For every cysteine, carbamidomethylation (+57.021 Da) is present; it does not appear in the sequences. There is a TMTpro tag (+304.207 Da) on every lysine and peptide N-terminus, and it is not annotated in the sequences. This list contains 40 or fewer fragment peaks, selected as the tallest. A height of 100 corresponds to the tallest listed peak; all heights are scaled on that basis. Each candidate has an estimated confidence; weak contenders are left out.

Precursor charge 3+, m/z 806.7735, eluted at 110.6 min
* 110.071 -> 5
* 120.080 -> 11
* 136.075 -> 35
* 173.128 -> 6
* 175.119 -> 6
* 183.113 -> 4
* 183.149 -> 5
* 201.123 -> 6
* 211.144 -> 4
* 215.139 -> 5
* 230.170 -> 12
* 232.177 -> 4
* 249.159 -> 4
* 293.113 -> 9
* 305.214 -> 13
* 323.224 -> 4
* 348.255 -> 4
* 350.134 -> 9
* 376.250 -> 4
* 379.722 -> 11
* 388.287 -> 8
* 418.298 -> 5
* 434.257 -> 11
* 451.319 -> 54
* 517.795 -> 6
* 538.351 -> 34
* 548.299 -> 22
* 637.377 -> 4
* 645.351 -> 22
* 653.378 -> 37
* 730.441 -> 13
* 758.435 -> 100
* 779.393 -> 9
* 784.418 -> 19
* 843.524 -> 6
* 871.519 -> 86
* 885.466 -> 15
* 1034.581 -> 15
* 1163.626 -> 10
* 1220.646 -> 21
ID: EGGPLLYEGISLTMN[+0.9840]SK [very high, 99%]
PTMs: deamidation on N15; Elemental formula: C95[13C]14H178N20[15N]4O34S; Calculated mass: 2417.3009 Da; Precursor mass error: -0.9 ppm; Explained intensity: 85%; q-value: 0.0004; Order taken from the database: I10-L12
Interpreted peaks:
* 136.075 = imm Y
* 173.128 = int(IS-CO)
* 183.113 = int(IS-H2O)
* 183.149 = int(PL-CO)
* 201.123 = int(IS)
* 211.144 = int(PL)
* 215.139 = int(LT)
* 293.113 = int(YE)
* 305.214 = tag ion
* 350.134 = int(YEG)
* 434.257 = b1
* 451.319 = y1
* 538.351 = y2
* 548.299 = b3
* 645.351 = b4
* 653.378 = y3
* 730.441 = a5
* 758.435 = b5
* 784.418 = y4
* 843.524 = a6
* 871.519 = b6
* 885.466 = y5
* 1034.581 = b7
* 1163.626 = b8
* 1220.646 = b9

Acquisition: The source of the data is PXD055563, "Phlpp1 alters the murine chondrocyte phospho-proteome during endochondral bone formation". In terms of species, the sample is from Mus musculus. Sample conditions: material: chondrocytes; extract: total protein (unenriched); fraction: 04. Enzyme used for proteolysis: trypsin. Source instrument: Orbitrap Fusion Lumos.